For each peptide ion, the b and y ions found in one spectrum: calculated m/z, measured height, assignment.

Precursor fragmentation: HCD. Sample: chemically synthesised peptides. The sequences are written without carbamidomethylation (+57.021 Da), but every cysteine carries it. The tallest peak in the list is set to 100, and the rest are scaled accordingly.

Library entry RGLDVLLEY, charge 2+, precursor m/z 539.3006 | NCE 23
182.081 91 y1
271.158 1 b5++
311.124 35 y2
327.214 1 b3
327.700 12 b6++
384.242 43 b7++
424.208 12 y3
442.241 3 b4
448.764 31 b8++
537.292 3 y4
541.309 15 b5
654.393 73 b6
767.477 100 b7
896.520 80 b8

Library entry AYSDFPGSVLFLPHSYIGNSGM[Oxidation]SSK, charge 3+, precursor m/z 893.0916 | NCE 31
147.113 7 y1
234.145 3 y2
235.108 60 b2
321.177 8 y3
322.140 19 b3
437.167 35 b4
525.234 5 y5
584.235 16 b5
612.266 8 y6
690.814 21 y13++
747.356 8 y14++
783.330 20 y8
820.891 10 y15++
877.433 13 y16++
896.414 11 y9
926.967 6 y17++
970.483 6 y18++
998.993 10 y19++
1047.520 100 y20++
1059.478 6 y10
1121.054 7 y21++
1146.510 15 y11
1178.568 5 y22++
1179.049 5 b22++
1222.084 14 y23++
1283.568 9 y12
1380.621 73 y13
1493.705 9 y14
1640.774 7 y15

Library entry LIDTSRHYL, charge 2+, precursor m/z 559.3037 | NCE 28
132.102 14 y1
227.175 17 b2
493.756 18 b8++
502.762 46 y8++
776.405 17 y6
823.442 18 b7
891.432 100 y7
1004.516 15 y8

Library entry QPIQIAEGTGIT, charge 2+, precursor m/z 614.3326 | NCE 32
120.066 76 y1
339.203 41 b3
467.261 35 b4
580.345 41 b5
651.382 45 b6
780.425 38 b7
995.516 100 b10

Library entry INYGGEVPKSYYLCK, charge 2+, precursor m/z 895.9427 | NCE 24
147.113 7 y1
228.134 29 b2
307.143 33 y2
391.198 8 b3
420.228 11 y3
448.219 3 b4
505.241 2 b5
529.771 2 y8++
579.305 1 y9++
583.291 8 y4
634.283 13 b6
643.826 1 y10++
672.337 6 y11++
686.333 2 b12++
700.848 20 y12++
733.352 23 b7
742.875 1 b13++
746.354 4 y5
782.379 74 y13++
822.890 4 b14++
830.404 1 b8
833.386 11 y6
839.401 42 y14++
961.481 2 y7
1045.531 2 b10
1058.534 100 y8
1157.602 18 y9
1208.595 3 b11
1286.645 5 y10
1343.666 11 y11
1371.658 6 b12
1400.688 22 y12
1484.742 11 b13
1563.751 13 y13
1644.773 4 b14

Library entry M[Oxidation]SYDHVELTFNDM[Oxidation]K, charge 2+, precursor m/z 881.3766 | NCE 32
147.113 34 y1
235.075 33 b2
294.148 100 y2
398.138 22 b3
409.175 26 y3
513.165 24 b4
523.218 26 y4
546.737 4 b9++
625.298 18 y10++
650.224 56 b5
670.286 23 y5
682.811 5 y11++
734.806 6 b12++
749.292 41 b6
764.343 5 y12++
771.334 24 y6
807.859 8 y13++
878.335 45 b7
884.418 19 y7
991.419 39 b8
1013.461 36 y8
1092.467 18 b9
1112.529 21 y9
1239.535 10 b10
1249.588 12 y10
1353.578 8 b11
1364.615 10 y11
1468.605 21 b12
1615.640 4 b13

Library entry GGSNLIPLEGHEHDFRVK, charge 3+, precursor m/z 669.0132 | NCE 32
115.050 1 b2
147.113 1 y1
202.082 6 b3
316.125 4 b4
401.222 6 y6++
402.282 1 y3
429.209 11 b5
534.273 4 y8++
542.293 4 b6
549.351 20 y4
562.783 5 y9++
627.305 5 y10++
664.378 1 y5
683.847 6 y11++
732.373 100 y12++
788.915 21 y13++
801.437 5 y6
845.457 3 y14++
930.479 5 y7
1067.538 1 y8
1124.560 4 y9
1253.602 2 y10

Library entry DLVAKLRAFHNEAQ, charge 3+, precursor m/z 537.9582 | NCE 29
147.076 100 y1
218.114 34 y2
229.118 83 b2
328.187 18 b3
347.156 1 y3
398.756 2 b7++
399.224 3 b4
461.199 4 y4
486.736 1 y8++
507.808 1 b9++
543.278 3 y9++
576.338 19 b10++
598.258 3 y5
607.325 8 y10++
633.359 17 b11++
642.844 44 y11++
692.378 58 y12++
697.881 41 b12++
733.399 48 b13++
745.326 1 y6
748.920 1 y13++
796.504 1 b7
816.363 1 y7
867.541 1 b8
972.465 1 y8
1014.609 2 b9
1085.549 1 y9
1151.668 2 b10